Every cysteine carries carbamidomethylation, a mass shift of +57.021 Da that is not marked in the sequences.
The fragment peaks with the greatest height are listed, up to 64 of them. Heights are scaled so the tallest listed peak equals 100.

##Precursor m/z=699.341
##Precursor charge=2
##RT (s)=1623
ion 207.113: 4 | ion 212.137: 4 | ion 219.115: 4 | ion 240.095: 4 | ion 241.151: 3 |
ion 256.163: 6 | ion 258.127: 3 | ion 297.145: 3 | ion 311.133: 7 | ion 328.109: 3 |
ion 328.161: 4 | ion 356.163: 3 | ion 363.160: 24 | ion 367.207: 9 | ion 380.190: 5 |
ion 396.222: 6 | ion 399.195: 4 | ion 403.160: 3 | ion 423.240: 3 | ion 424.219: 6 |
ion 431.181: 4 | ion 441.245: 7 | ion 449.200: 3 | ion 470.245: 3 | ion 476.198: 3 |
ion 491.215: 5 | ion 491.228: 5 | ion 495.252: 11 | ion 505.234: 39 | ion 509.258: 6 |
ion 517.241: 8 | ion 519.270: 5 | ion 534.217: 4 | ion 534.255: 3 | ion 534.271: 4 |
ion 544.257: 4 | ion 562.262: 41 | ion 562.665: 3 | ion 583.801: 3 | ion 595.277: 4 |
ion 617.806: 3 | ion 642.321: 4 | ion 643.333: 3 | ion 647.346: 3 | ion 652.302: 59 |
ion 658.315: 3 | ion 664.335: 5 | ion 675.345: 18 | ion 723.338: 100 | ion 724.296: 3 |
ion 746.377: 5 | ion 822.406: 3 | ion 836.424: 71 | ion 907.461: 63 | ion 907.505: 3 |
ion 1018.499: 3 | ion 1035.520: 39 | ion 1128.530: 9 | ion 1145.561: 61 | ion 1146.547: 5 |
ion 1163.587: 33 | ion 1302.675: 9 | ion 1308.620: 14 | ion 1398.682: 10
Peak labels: y4 at 505.234 | y5 at 652.302 | y6 at 723.338 | y7 at 836.424 | y8 at 907.461 | y9 at 1035.520 | y10 at 1163.587 | b3 at 363.160 | b4 at 491.228 | b5 at 562.262 | b6 at 675.345 | b7 at 746.377 | y9-17 at 1018.499 | y9-18^2 at 509.258 | y10-18 at 1145.561 | y10-17 at 1146.547 | y11-18 at 1308.620 | b5-18 at 544.257 | b6-17 at 658.315 | a2 at 207.113 | a6 at 647.346 | int ALA at 256.163 | int QQA at 328.161 | int QQAL at 441.245
Leading candidate: AYQQALAFSQDR [near certain]
PTMs: none
Chemical formula: C61H92N18O20
Calculated monoisotopic mass: 1396.6735 Da
Matched intensity: 77%
Cleavages seen: 7 of 11
Protein match: 3-methylmercaptopropionyl-CoA dehydrogenase (CCNA_03504, A0A0H3CCF5)
Residues: 324-335
Organism: Caulobacter vibrioides
Neutral mass: 1396.667 Da

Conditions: Origin (species): Caulobacter vibrioides NA1000. The sample: strain: NA1000; medium: PYE. Proteins were proteolysed with trypsin. The instrument was timsTOF Pro.